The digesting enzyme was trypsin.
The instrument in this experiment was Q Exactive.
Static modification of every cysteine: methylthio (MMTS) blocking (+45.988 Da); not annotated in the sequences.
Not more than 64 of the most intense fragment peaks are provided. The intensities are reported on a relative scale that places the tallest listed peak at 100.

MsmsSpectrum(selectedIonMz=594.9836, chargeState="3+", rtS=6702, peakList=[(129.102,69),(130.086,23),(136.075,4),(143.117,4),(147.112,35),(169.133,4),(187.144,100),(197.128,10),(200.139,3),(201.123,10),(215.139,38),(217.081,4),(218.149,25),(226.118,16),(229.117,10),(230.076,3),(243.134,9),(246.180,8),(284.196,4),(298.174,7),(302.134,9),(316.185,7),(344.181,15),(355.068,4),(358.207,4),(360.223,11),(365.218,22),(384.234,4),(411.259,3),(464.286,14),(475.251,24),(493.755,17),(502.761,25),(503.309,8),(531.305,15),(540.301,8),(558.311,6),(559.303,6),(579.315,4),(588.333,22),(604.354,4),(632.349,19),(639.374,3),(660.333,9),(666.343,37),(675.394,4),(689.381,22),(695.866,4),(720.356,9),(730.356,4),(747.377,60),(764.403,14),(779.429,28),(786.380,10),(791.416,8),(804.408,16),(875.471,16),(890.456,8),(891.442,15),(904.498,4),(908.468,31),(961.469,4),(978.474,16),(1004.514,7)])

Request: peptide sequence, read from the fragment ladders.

Taking the precursor at m/z 594.9836 with its charge of 3+, we get a neutral mass of 1781.929 Da.

y-ion series, C-terminus onward, starting at 19.018 (water plus a proton):
y1 147.112: +128.094 = K
y2 218.149: +71.037 = A
y3 365.218: +147.069 = F
y4 464.286: +99.068 = V
y5 579.315: +115.029 = D
y6 666.343: +87.028 = S
y7 779.429: +113.086 = L/I
y8 908.468: +129.039 = E
From the final y ion to the whole peptide (MH+): 874.47 = an unresolved gap

Here is the b series, read from the N-terminus and starting from a proton (1.007):
b(n) 384.234: +383.227 = an unresolved gap
b(n) 531.305: +147.071 = F
b(n) 632.349: +101.044 = T
b(n) 747.377: +115.028 = D
b(n) 875.471: +128.094 = K
b(n) 1004.514: +129.043 = E

These steps get as far as [gap 383.227]FTDKELSDVFAK, leaving the gaps open. Mass does not tell L from I, so L stands for either.

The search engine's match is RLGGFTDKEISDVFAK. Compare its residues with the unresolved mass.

383.227: RLGG, 383.228 by calculation
Whole peptide: calculated 1781.931 Da, measured 1781.929.

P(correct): 99%
Peak labels: 129.102 (y1-H2O); 130.086 (y1-NH3); 147.112 (y1); 200.139 (y2-H2O); 201.123 (y2-NH3); 215.139 (internal EI-CO); 217.081 (internal TD); 218.149 (y2); 243.134 (internal EI); 302.134 (internal SDV); 365.218 (y3); 384.234 (b4); 464.286 (y4); 493.755 (b9-H2O++); 502.761 (b9++); 503.309 (a5); 531.305 (b5); 559.303 (b10++); 579.315 (y5); 604.354 (a6); 632.349 (b6); 660.333 (b12++); 666.343 (y6); 720.356 (y13-NH3++); 730.356 (b7-NH3); 747.377 (b7); 779.429 (y7); 875.471 (b8); 890.456 (y8-H2O); 891.442 (y8-NH3); 908.468 (y8); 1004.514 (b9)